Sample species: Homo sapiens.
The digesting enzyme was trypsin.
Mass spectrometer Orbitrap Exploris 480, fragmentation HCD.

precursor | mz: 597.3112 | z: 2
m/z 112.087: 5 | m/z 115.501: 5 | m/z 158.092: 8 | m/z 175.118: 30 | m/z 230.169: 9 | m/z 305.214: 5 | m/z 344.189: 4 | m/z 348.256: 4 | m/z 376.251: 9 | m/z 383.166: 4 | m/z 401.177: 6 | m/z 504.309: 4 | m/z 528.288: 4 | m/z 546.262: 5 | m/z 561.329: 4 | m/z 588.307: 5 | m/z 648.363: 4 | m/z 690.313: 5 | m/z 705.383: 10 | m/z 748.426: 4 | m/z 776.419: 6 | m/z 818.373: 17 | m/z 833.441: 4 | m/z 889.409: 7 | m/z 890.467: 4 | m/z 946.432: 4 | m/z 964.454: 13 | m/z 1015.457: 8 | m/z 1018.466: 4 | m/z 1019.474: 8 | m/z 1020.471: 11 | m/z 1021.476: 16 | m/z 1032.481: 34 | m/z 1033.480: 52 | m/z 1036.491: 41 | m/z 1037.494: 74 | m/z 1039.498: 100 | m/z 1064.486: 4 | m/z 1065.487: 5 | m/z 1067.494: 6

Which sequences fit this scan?
  (tmtpro)-AGAGSGAGGER - 0.99

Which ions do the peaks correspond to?
175.12 y1 | 546.26 y6 | 690.31 y8 | 818.37 y10 | 376.25 b1 | 504.31 b3 | 561.33 b4 | 648.36 b5 | 705.38 b6 | 776.42 b7 | 833.44 b8 | 890.47 b9 | 158.09 y1-NH3 | 401.18 y4-NH3 | 348.26 a1 | 748.43 a7 | 588.31 precursor-H2O++ | 112.09 R-NH3 immonium | 305.21 intact tag